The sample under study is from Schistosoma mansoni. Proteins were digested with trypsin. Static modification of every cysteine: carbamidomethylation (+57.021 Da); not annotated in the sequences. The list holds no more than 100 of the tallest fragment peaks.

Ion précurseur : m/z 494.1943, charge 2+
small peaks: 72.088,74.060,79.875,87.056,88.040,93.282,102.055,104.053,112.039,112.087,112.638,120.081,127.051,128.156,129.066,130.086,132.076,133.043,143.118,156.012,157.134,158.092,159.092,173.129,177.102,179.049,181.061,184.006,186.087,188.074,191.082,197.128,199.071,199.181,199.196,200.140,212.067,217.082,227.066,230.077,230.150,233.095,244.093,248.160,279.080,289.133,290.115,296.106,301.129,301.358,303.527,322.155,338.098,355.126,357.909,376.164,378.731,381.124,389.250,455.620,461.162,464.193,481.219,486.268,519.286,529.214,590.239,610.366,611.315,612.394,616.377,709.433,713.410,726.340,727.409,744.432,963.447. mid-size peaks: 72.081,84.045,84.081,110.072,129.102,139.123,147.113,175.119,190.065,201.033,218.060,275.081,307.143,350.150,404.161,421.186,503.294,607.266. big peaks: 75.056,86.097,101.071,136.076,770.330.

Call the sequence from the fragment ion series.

Precursor (2+) at m/z 494.1943: neutral mass 986.374 Da.

y series (read from the C-terminus; start 19.018, water plus a proton):
y1 147.113: +128.095 = K
y2 307.143: +160.030 = C(+57.02)
y3 421.186: +114.043 = N
y4 607.266: +186.080 = W
y5 770.330: +163.064 = Y
From the last y ion to the intact peptide (MH+): 217.05 = a gap that could be C(+57.02) + G

In the b series, reading runs from the N-terminus and begins at a proton (1.007):
b2 218.060: +217.053 = a gap that could be C(+57.02) + G
b3 381.124: +163.064 = Y

Putting the steps together: (217.053 Da)YWNCK. This is not a full sequence.

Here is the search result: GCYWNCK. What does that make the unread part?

217.053 Da is GC[Carbamidomethyl], whose residues add up to 217.052.
Calculated mass 986.374 Da; observed 986.374 Da.

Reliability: confident
Interpreted peaks: 147.113 = y1 | 307.143 = y2 | 421.186 = y3 | 607.266 = y4 | 770.330 = y5 | 218.060 = b2 | 381.124 = b3 | 129.102 = y1-H2O | 130.086 = y1-NH3 | 289.133 = y2-H2O | 290.115 = y2-NH3 | 404.161 = y3-NH3 | 590.239 = y4-NH3 | 190.065 = a2 | 461.162 = internal WNC | 464.193 = internal YWN | 84.081 = immonium K-NH3 | 87.056 = immonium N | 133.043 = immonium C(cam) | 136.076 = immonium Y | 159.092 = immonium W